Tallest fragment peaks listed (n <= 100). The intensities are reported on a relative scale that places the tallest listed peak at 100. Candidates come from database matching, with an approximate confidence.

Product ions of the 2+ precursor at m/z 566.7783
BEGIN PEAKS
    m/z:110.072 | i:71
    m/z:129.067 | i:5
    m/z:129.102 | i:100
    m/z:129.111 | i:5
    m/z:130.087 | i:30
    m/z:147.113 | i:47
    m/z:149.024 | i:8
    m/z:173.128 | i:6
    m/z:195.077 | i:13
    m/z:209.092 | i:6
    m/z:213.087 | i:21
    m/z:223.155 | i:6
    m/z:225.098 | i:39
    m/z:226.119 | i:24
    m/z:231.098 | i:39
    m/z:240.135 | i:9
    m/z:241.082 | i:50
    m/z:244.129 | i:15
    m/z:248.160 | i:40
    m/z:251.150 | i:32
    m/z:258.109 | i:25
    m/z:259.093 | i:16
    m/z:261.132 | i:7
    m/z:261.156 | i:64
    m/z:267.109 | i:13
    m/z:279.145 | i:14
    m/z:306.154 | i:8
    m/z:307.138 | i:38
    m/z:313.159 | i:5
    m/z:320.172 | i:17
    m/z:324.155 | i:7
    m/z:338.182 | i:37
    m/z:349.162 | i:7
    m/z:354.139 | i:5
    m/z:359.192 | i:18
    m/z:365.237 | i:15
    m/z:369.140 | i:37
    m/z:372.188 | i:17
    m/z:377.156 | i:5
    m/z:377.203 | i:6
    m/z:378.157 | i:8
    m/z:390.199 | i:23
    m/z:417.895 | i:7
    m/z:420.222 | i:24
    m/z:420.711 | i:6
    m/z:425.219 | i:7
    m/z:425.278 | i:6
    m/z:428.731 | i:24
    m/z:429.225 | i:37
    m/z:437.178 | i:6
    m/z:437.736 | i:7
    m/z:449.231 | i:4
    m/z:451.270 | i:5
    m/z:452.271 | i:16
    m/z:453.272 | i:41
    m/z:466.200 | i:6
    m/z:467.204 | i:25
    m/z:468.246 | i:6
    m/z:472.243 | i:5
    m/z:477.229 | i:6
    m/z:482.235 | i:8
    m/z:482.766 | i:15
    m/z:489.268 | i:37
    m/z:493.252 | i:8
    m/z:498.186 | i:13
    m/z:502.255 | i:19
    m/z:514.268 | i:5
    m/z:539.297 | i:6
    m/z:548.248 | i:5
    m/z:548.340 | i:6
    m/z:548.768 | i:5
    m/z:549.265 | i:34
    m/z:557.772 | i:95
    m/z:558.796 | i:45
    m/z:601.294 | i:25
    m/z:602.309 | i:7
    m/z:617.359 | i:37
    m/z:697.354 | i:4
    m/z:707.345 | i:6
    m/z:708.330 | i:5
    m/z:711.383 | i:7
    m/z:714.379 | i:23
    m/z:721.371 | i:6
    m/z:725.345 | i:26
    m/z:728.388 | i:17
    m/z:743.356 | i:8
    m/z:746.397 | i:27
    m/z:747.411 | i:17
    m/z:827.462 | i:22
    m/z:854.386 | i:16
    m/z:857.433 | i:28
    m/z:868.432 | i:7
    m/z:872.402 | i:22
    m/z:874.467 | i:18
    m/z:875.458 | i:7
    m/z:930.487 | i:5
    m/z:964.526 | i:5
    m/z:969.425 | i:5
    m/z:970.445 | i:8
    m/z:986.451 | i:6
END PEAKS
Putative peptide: EEQEKVENK
Probability correct: 0.99
Other possibilities: none close
Elemental formula: C46H77N13O20 | Intensity explained: 49% | Bond coverage: 8 of 8 | Protein: Centrosomal protein 43 (CEP43, O95684) | Location: 46-54 | Precursor neutral mass: 1131.542 Da
Peak identities:
  129.102 y1-H2O
  557.772 precursor-H2O^2
  261.156 y2
  241.082 b2-H2O
  147.113 y1
  231.098 a2
  429.225 y7-NH3^2
  369.140 b3-H2O
  489.268 y4
  617.359 y5
  130.087 y1-NH3
  857.433 y7-NH3
  746.397 y6
  725.345 b6-H2O
  258.109 internal EQ
  428.731 y7-H2O^2
  390.199 y3
  872.402 b7
  502.255 y8^2
  874.467 y7
  372.188 b6^2
  728.388 y6-H2O
  259.093 b2
  854.386 b7-H2O
  244.129 y2-NH3
  498.186 b4-H2O
  743.356 b6
  493.252 y8-H2O^2
  437.736 y7^2
  986.451 b8
  472.243 y4-NH3
  969.425 b8-NH3

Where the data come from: Sample origin: Homo sapiens. Fragmentation was carried out by HCD.